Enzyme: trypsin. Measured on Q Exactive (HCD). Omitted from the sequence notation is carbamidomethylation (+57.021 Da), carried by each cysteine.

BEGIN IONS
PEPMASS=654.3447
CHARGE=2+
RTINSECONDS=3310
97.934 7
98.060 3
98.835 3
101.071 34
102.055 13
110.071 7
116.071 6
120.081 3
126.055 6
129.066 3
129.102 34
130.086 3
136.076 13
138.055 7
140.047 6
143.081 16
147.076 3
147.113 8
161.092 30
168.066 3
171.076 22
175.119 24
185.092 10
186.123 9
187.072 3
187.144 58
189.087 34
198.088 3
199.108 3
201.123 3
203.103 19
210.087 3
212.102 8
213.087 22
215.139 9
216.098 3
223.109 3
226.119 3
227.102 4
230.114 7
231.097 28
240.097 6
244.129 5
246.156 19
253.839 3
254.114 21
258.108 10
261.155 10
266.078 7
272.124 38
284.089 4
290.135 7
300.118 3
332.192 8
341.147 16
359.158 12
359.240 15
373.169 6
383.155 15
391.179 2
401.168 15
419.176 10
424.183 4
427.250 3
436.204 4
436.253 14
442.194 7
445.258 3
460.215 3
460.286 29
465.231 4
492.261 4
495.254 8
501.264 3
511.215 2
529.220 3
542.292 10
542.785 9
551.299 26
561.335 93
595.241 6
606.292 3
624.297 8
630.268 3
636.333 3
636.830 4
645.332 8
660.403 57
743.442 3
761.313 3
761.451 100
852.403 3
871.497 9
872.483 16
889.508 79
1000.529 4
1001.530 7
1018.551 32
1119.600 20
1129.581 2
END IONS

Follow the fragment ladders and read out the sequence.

The precursor has m/z 654.3447 and charge 2+, which gives a neutral mass of 1306.675 Da.

y series | from C-terminus | start H2O + H+ (19.018):
y1 175.119: +156.101 = R
y2 246.156: +71.037 = A
y3 359.240: +113.084 = L/I
y4 460.286: +101.046 = T
y5 561.335: +101.049 = T
y6 660.403: +99.068 = V
y7 761.451: +101.048 = T
y8 889.508: +128.057 = Q
y9 1018.551: +129.043 = E
y10 1119.600: +101.049 = T
What remains between the final y ion and the whole peptide (MH+)? 188.08 = a gap that fits S + T (order open)

b ions: N-terminus first, starting mass one proton (1.007):
b2 189.087: +188.080 = a gap that fits G + M, or S + T (order open)
b3 290.135: +101.048 = T
b4 419.176: +129.041 = E

From these steps alone: {188.080}TEQTVTTLAR. Each L may be isoleucine.

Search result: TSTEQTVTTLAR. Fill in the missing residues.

188.080 = TS (calculated 188.080)
Total: 1306.673 Da calculated, 1306.675 Da from the precursor.

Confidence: 99%
Peak assignments:
175.119: y1
246.156: y2
359.240: y3
460.286: y4
561.335: y5
660.403: y6
761.451: y7
889.508: y8
445.258: y8 2+
1018.551: y9
1119.600: y10
189.087: b2
290.135: b3
419.176: b4
743.442: y7-H2O
871.497: y8-H2O
872.483: y8-NH3
436.253: y8-H2O 2+
1001.530: y9-NH3
501.264: y9-NH3 2+
551.299: y10-H2O 2+
171.076: b2-H2O
272.124: b3-H2O
401.168: b4-H2O
529.220: b5-H2O
630.268: b6-H2O
161.092: a2
391.179: a4
645.332: precursor-H2O 2+
185.092: internal TT-H2O
187.144: internal TL-CO
201.123: internal TV
203.103: internal TT
212.102: internal QT-H2O
213.087: internal TE-H2O
215.139: internal TL
230.114: internal QT
231.097: internal TE
240.097: internal EQ-H2O
258.108: internal EQ
341.147: internal TEQ-H2O
359.158: internal TEQ
101.071: Q immonium
102.055: E immonium